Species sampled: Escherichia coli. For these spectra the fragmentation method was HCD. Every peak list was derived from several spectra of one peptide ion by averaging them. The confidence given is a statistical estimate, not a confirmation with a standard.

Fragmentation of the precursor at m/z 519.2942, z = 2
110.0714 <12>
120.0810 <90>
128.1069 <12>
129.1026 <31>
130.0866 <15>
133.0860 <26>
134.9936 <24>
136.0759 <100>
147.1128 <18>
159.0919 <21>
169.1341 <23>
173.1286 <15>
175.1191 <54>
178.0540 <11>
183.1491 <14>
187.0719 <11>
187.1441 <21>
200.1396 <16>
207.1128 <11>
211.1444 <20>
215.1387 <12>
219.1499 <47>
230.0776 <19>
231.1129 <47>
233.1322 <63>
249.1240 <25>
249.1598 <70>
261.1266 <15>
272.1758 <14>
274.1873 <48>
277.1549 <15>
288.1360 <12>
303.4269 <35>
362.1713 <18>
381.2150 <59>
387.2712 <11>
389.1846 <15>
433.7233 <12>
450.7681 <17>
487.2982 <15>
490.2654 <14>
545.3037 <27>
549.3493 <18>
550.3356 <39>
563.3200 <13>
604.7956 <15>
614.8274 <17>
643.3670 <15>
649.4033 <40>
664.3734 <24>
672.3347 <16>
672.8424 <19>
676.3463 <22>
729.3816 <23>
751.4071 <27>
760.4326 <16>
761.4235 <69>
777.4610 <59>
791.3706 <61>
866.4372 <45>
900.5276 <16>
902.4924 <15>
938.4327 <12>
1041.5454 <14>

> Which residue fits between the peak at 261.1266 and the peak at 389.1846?
Delta = 128.0580; match: glutamine (Q) (residue mass 128.0586).

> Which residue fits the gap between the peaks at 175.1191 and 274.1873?
The gap amounts to 99.0682; the matching residue is valine (V) at residue mass 99.0684.

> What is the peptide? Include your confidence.
M(+15.99)LQVYLVR
How sure: high
Other candidates: none

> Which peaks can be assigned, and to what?
136.0759	imm Y
233.1322	a2+
777.4610	y6+
175.1191	y1+
274.1873	y2+
649.4033	y5+
550.3356	y4+
760.4326	y6-NH3+
261.1266	b2+
487.2982	prec-CH4SO++
389.1846	b3+
387.2712	y3+

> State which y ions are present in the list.
y1, y2, y3, y4, y5 and y6.

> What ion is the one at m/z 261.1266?
The signal at m/z 261.1266 is annotated b2+: the first 2 residues (ML), charge 1+.

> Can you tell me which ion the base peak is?
Ion: imm Y. m/z: 136.0759. Corresponds to the immonium ion of tyrosine.